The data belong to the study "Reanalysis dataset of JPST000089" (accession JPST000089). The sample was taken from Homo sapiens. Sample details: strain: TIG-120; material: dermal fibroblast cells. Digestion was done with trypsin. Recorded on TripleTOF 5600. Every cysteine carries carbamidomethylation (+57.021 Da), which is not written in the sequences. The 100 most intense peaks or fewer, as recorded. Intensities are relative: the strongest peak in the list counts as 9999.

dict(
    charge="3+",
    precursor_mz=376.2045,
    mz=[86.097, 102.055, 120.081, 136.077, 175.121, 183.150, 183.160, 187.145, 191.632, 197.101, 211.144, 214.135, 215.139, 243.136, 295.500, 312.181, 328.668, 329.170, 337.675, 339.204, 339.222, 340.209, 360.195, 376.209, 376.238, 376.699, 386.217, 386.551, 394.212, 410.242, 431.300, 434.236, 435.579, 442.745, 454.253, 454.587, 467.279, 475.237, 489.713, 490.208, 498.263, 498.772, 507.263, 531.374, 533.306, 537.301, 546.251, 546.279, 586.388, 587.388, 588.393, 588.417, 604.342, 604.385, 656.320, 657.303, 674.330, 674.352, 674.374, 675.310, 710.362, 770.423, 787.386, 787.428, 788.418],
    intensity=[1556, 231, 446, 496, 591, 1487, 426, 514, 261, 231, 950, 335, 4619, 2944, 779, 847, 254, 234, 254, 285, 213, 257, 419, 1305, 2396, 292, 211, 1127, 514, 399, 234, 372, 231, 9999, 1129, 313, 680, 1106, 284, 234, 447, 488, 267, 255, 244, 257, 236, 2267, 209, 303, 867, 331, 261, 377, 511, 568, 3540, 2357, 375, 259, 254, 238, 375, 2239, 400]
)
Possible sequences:
- LEPLQAYHR [99%]
Molecular formula: C51H79N15O14
Cleavages seen: 8 of 8
Source protein: GDP-fucose protein O-fucosyltransferase 1 (POFUT1, Q9H488)
Protein positions: 93-101
Stretches of unproven order: none
Assigned peaks: 86.097 [immonium L/I], 102.055 [immonium E], 136.077 [immonium Y], 175.121 [y1], 183.150 [internal PL-CO], 211.144 [internal PL], 215.139 [a2], 243.136 [b2], 295.500 [y7(3+)], 312.181 [y2], 337.675 [y5(2+)], 339.204 [internal PLQ], 376.209 [p(3+)], 394.212 [y6(2+)], 410.242 [internal PLQA], 434.236 [y7-NH3(2+)], 442.745 [y7(2+)], 475.237 [y3], 498.263 [y8-H2O(2+)], 507.263 [y8(2+)], 546.279 [y4], 657.303 [y5-NH3], 674.330 [y5], 710.362 [internal PLQAYH], 787.428 [y6]